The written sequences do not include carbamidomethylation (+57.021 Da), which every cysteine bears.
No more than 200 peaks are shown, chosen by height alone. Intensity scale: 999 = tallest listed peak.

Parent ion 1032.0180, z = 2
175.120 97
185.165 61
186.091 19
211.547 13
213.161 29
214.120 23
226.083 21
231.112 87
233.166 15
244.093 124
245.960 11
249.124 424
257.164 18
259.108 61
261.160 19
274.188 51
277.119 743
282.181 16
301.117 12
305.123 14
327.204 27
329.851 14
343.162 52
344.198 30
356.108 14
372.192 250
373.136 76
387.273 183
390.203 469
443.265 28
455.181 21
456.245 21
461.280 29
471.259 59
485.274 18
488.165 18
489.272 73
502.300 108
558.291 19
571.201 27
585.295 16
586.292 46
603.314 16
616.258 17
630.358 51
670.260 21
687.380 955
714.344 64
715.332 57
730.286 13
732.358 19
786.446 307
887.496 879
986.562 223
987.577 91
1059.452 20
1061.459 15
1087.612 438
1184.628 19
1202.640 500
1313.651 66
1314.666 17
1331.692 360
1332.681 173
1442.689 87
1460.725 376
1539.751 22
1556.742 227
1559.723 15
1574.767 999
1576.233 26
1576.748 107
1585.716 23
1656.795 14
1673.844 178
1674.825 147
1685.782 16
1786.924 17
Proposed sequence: EFLVNEEDTVTVGQDIVR
Chance of being right: 0.99
Formula: C89H143N23O33
Mass error: -0.2 ppm
Intensity explained: 86%
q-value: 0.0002
Observed mass: 2062.021 Da
Stretches of unproven order: E1-F2
Annotated peaks:
m/z 1574.767: y14
m/z 687.380: y6
m/z 887.496: y8
m/z 277.119: b2
m/z 1202.640: y11
m/z 390.203: b3
m/z 1087.612: y10
m/z 249.124: a2
m/z 1460.725: y13
m/z 1331.692: y12
m/z 786.446: y7
m/z 372.192: b3-H2O
m/z 986.562: y9
m/z 387.273: y3
m/z 1673.844: y15
m/z 244.093: NE internal
m/z 502.300: y4
m/z 175.120: y1
m/z 373.136: NEE internal
m/z 489.272: b4
m/z 714.344: b6-H2O
m/z 259.108: b2-H2O
m/z 185.165: LV-CO internal
m/z 471.259: b4-H2O
m/z 715.332: b6-NH3
m/z 343.162: VNE internal
m/z 274.188: y2
m/z 630.358: y5
m/z 586.292: b5-NH3
m/z 461.280: a4
m/z 213.161: LV internal
m/z 327.204: LVN internal
m/z 214.120: VN internal
m/z 226.083: NE-H2O internal
m/z 456.245: LVNE internal
m/z 732.358: b6
m/z 1184.628: y11-H2O
m/z 261.160: FL internal
m/z 488.165: NEED internal
m/z 257.164: y2-NH3
m/z 485.274: y4-NH3
m/z 1786.924: y16
m/z 603.314: b5
m/z 233.166: FL-CO internal
m/z 301.117: GQD internal

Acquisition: Sample organism: Verticillium dahliae JR2. Conditions of this sample: strain: JR2; material: mycelium; medium: potato dextrose medium; time: 72 h growth; extract: GFP-Trap affinity pull-down. Enzymatic digestion was performed using trypsin. Spectrometer: Q Exactive HF. Fragments with a clear isotope pattern were recalculated as singly charged ions.